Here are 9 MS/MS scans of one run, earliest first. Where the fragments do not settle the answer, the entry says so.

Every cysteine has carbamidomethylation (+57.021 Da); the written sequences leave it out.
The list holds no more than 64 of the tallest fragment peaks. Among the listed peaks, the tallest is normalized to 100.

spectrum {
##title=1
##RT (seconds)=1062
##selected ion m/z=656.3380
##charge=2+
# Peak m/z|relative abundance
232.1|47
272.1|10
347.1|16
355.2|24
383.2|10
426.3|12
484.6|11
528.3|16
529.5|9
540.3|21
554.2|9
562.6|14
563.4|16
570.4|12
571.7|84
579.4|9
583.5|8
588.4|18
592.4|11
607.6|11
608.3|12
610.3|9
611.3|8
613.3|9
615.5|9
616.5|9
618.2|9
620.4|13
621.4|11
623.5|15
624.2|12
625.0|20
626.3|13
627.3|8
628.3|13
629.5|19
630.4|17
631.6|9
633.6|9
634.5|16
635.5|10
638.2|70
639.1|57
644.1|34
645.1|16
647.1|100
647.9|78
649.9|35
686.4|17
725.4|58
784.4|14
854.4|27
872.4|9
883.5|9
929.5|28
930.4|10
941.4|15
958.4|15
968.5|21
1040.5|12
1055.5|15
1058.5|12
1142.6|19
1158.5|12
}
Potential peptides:
1. PGVEGGEGTQKPR: 0.99
Precursor mass error: +2.7 ppm
Share of listed intensity explained: 23%
Cleavages seen: 8 of 12
Peak annotations: 272.1 y(2) | 355.2 a(4) | 383.2 b(4) | 528.3 y(4) | 579.4 y(11)^2 | 626.3 b(7) | 629.5 y(5) | 647.1 p-H2O^2 | 686.4 y(6) | 784.4 b(9) | 872.4 y(8) | 929.5 y(9) | 930.4 y(9) isotope | 1040.5 b(11) | 1058.5 y(10)

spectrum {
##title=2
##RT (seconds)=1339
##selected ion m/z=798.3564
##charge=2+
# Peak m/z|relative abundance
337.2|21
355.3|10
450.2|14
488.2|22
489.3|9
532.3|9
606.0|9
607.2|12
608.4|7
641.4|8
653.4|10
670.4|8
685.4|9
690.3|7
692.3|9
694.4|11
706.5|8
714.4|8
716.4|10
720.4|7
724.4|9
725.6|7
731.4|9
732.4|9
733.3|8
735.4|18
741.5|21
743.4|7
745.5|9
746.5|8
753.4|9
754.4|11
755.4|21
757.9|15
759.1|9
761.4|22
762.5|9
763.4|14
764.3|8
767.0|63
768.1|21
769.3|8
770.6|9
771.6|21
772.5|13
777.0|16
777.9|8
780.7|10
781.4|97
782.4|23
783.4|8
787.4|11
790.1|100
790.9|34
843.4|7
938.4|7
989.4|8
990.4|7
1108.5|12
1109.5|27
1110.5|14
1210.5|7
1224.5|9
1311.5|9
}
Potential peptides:
1. DKEDPQEM[+15.9949]PHSPLG: 0.50
Peak annotations: 355.3 b(3)-H2O or y(4)-H2O | 488.2 b(4) | 489.3 b(4) isotope | 607.2 y(6) | 685.4 a(6) | 754.4 y(7) | 989.4 b(8) | 1108.5 y(10)

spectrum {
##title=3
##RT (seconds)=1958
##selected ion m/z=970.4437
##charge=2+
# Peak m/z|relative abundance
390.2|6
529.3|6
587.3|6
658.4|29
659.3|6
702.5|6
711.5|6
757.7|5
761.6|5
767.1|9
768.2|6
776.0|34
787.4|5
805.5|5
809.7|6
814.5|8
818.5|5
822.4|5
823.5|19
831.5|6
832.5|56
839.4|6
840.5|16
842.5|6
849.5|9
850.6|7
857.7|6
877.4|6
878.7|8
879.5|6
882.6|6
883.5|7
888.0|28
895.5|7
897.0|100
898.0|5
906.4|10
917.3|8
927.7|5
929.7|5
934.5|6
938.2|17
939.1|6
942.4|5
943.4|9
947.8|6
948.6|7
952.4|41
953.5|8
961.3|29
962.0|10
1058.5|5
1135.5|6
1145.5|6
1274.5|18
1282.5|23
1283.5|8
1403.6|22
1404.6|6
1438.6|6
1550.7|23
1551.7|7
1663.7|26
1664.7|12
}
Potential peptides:
1. LESTARPSESSEEFLEE: 0.99
Precursor mass error: +1.8 ppm
Share of listed intensity explained: 63%
Cleavages seen: 11 of 16
Peak annotations: 390.2 y(3) | 658.4 b(6) | 659.3 b(6) isotope | 776.0 b(14)^2 | 823.5 b(15)-H2O^2 | 832.5 b(15)^2 | 840.5 y(15)-H2O^2 | 842.5 b(8) | 849.5 y(15)^2 | 888.0 b(16)-H2O^2 | 897.0 b(16)^2 | 943.4 a(9) | 961.3 p-H2O^2 | 1058.5 b(10) | 1145.5 b(11) | 1274.5 b(12) | 1282.5 y(11) | 1283.5 y(11) isotope | 1403.6 b(13) | 1404.6 b(13) isotope | 1438.6 y(12) | 1550.7 b(14) | 1551.7 b(14) isotope | 1663.7 b(15) | 1664.7 b(15) isotope

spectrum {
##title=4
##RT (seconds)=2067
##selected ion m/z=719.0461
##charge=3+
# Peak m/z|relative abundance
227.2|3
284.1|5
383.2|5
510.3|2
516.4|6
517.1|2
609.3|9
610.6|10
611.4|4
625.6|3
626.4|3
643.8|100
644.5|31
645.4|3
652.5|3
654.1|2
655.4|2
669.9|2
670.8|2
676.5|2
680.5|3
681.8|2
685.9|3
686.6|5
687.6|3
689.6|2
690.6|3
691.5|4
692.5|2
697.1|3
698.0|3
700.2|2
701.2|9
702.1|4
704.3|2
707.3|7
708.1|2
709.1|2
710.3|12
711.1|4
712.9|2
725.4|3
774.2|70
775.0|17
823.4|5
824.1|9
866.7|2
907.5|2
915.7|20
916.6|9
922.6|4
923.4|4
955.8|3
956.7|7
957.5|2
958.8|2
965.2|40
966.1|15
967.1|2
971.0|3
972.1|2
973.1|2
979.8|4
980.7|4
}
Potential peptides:
1. PEPWVPPSSAPREPSSPLPK: 0.90
Precursor mass error: +2.6 ppm
Share of listed intensity explained: 43%
Cleavages seen: 2 of 19
Peak annotations: 609.3 b(5) | 643.8 y(18)^3 | 774.2 y(15)^2 | 965.2 y(18)^2

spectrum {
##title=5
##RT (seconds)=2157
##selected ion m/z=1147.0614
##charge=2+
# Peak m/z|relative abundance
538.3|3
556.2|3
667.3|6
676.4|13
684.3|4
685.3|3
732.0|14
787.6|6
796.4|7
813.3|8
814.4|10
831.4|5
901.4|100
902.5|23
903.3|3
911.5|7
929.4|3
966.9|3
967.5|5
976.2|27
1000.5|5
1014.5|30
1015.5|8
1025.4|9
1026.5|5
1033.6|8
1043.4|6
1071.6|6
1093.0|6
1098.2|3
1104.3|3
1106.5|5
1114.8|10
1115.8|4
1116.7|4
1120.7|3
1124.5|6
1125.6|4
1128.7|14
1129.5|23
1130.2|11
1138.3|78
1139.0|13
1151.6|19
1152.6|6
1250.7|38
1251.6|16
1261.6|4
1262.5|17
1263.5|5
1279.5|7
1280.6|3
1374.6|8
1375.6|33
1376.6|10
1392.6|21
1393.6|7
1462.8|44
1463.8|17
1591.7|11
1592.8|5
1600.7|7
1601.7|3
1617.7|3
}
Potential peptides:
1. QVDETEEPDVHLPQPYAVAR: 0.99
Precursor mass error: +2.6 ppm
Share of listed intensity explained: 82%
Cleavages seen: 10 of 19
Peak annotations: 556.2 b(5)-NH3 | 676.4 y(6) | 684.3 b(6)-H2O | 732.0 y(13)^2 | 796.4 y(14)^2 | 813.3 b(7)-H2O | 814.4 b(7)-NH3 | 831.4 b(7) | 901.4 y(8) | 902.5 y(8) isotope | 911.5 y(16)^2 | 976.2 y(17)^2 | 1014.5 y(9) | 1015.5 y(9) isotope | 1025.4 b(9)-H2O | 1033.6 y(18)^2 | 1043.4 b(9) | 1124.5 b(10)-H2O | 1125.6 b(10)-H2O isotope | 1138.3 p-H2O^2 | 1151.6 y(10) | 1152.6 y(10) isotope | 1250.7 y(11) | 1251.6 y(11) isotope | 1261.6 b(11)-H2O | 1262.5 b(11)-NH3 | 1263.5 b(11)-NH3 isotope | 1279.5 b(11) | 1280.6 b(11) isotope | 1374.6 b(12)-H2O | 1375.6 b(12)-NH3 | 1376.6 b(12)-NH3 isotope | 1392.6 b(12) | 1393.6 b(12) isotope | 1462.8 y(13) | 1463.8 y(13) isotope | 1591.7 y(14) | 1592.8 y(14) isotope | 1600.7 b(14)-NH3 | 1601.7 b(14)-NH3 isotope | 1617.7 b(14)

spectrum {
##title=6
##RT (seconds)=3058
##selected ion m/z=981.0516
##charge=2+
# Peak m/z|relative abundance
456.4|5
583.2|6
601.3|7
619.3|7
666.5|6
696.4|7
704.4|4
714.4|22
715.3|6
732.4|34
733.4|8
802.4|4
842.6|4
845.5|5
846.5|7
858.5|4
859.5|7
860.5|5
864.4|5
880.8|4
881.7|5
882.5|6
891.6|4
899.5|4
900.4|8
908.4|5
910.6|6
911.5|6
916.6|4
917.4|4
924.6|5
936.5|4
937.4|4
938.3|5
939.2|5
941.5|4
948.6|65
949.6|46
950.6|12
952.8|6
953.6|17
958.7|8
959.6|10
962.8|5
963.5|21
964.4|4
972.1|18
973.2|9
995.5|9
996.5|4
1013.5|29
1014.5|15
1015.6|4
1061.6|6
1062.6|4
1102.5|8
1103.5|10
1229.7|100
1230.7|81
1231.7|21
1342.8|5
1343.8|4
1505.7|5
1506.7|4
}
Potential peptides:
1. STDLSDIPALPANPIPVIK: 0.90
Precursor mass error: +0.3 ppm
Share of listed intensity explained: 66%
Cleavages seen: 6 of 18
Peak annotations: 456.4 y(4) | 601.3 b(6)-H2O | 619.3 b(6) | 666.5 y(6) | 704.4 a(7) | 714.4 b(7)-H2O | 732.4 b(7) | 733.4 b(7) isotope | 882.5 b(9)-H2O | 900.4 b(9) | 948.6 y(9) | 949.6 y(9) isotope | 972.1 p-H2O^2 | 995.5 b(10)-H2O | 996.5 b(10)-H2O isotope | 1013.5 b(10) | 1014.5 b(10) isotope | 1061.6 y(10) | 1062.6 y(10) isotope | 1229.7 y(12) | 1230.7 y(12) isotope | 1342.8 y(13) | 1343.8 y(13) isotope | 1505.7 b(15) | 1506.7 b(15) isotope

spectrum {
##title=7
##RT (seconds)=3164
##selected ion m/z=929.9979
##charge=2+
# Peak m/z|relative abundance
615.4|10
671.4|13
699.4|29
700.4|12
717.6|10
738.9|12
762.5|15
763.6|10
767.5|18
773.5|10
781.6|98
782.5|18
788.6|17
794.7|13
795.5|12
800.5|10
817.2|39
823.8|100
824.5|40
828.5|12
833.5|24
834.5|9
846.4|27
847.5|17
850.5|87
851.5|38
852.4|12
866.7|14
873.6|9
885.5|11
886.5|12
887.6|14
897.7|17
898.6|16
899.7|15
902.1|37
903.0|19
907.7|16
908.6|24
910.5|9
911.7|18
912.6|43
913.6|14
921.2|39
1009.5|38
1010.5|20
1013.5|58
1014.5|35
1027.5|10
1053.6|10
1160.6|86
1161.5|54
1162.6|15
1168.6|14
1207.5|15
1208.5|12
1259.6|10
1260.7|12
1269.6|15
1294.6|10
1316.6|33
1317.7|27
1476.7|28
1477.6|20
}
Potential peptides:
1. IGIVCGVFYPSSLAFTK: 0.99
Precursor mass error: +6.1 ppm
Share of listed intensity explained: 47%
Cleavages seen: 7 of 16
Peak annotations: 671.4 a(7) | 699.4 b(7) | 700.4 b(7) isotope | 738.9 y(13)^2 | 828.5 b(8)-H2O | 833.5 y(8)-NH3 | 834.5 y(8)-NH3 isotope | 846.4 b(8) | 847.5 b(8) isotope | 850.5 y(8) | 851.5 y(8) isotope | 873.6 y(16)^2 | 921.2 p-H2O^2 | 1009.5 b(9) | 1010.5 b(9) isotope | 1013.5 y(9) | 1014.5 y(9) isotope | 1160.6 y(10) | 1161.5 y(10) isotope | 1259.6 y(11) | 1316.6 y(12) | 1317.7 y(12) isotope | 1476.7 y(13) | 1477.6 y(13) isotope

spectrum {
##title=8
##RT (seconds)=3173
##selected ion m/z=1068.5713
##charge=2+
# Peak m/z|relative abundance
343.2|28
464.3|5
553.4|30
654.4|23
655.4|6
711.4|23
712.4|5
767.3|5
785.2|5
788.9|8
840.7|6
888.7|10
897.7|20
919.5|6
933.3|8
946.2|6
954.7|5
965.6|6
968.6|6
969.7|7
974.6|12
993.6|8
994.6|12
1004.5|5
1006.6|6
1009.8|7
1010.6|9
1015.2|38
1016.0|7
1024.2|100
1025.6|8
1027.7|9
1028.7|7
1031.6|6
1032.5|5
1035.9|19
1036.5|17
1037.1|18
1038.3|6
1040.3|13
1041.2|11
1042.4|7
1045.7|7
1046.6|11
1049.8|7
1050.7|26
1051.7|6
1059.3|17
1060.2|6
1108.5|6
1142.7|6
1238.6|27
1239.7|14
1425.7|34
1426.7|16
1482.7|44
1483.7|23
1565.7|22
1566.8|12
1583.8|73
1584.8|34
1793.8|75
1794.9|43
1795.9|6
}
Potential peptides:
1. VTLHLFPGENCTLTPLPGVA: 0.90
Precursor mass error: +9.1 ppm
Share of listed intensity explained: 64%
Cleavages seen: 10 of 19
Peak annotations: 343.2 y(4) | 553.4 y(6) | 654.4 y(7) | 655.4 y(7) isotope | 711.4 b(6) | 712.4 b(6) isotope | 897.7 b(16)^2 | 946.2 b(17)^2 | 968.6 y(18)^2 | 974.6 b(18)^2 | 994.6 b(9) | 1015.2 b(19)-H2O^2 | 1024.2 b(19)^2 | 1108.5 b(10) | 1142.7 y(11) | 1425.7 y(14) | 1426.7 y(14) isotope | 1482.7 b(13) | 1483.7 b(13) isotope | 1565.7 b(14)-H2O | 1583.8 b(14) | 1584.8 b(14) isotope | 1793.8 b(16) | 1794.9 b(16) isotope

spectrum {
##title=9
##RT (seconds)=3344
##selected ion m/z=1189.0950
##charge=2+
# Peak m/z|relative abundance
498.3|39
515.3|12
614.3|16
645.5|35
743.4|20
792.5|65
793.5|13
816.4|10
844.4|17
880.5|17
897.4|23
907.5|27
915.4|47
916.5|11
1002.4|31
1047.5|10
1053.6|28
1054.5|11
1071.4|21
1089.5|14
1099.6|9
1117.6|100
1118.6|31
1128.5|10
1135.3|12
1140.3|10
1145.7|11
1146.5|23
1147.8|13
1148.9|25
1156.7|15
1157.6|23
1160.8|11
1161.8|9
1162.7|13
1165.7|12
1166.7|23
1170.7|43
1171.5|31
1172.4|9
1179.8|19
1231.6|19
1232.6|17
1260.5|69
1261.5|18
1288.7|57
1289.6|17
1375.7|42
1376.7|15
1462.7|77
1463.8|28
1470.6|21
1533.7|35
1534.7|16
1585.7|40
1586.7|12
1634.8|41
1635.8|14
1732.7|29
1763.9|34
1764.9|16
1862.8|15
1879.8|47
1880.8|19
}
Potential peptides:
1. THEFVETASSGNPLDFFPILR: 0.99
Precursor mass error: +0.2 ppm
Share of listed intensity explained: 79%
Cleavages seen: 13 of 20
Peak annotations: 498.3 y(4) | 515.3 b(4) | 614.3 b(5) | 645.5 y(5) | 743.4 b(6) | 792.5 y(6) | 793.5 y(6) isotope | 816.4 a(7) | 844.4 b(7) | 897.4 b(8)-H2O | 907.5 y(7) | 915.4 b(8) | 916.5 b(8) isotope | 1002.4 b(9) | 1071.4 b(10)-H2O | 1089.5 b(10) | 1099.6 y(9)-H2O | 1117.6 y(9) | 1118.6 y(9) isotope | 1128.5 b(11)-H2O | 1146.5 b(11) | 1231.6 y(10) | 1232.6 y(10) isotope | 1260.5 b(12) | 1261.5 b(12) isotope | 1288.7 y(11) | 1289.6 y(11) isotope | 1375.7 y(12) | 1376.7 y(12) isotope | 1462.7 y(13) | 1463.8 y(13) isotope | 1470.6 b(14) | 1533.7 y(14) | 1534.7 y(14) isotope | 1585.7 b(15) | 1586.7 b(15) isotope | 1634.8 y(15) | 1635.8 y(15) isotope | 1732.7 b(16) | 1763.9 y(16) | 1764.9 y(16) isotope | 1862.8 b(17)-NH3 or y(17) | 1879.8 b(17) | 1880.8 b(17) isotope

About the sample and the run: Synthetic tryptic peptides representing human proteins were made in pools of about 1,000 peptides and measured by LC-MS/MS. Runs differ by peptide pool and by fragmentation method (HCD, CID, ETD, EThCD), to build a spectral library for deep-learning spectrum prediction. Sample details: run type: standard; material: synthetic tryptic peptide pool. Fragmentation: CID; instrument: Orbitrap Fusion ETD. Expect fragment mass errors of up to 0.5 m/z. The sample consists of synthetic peptides.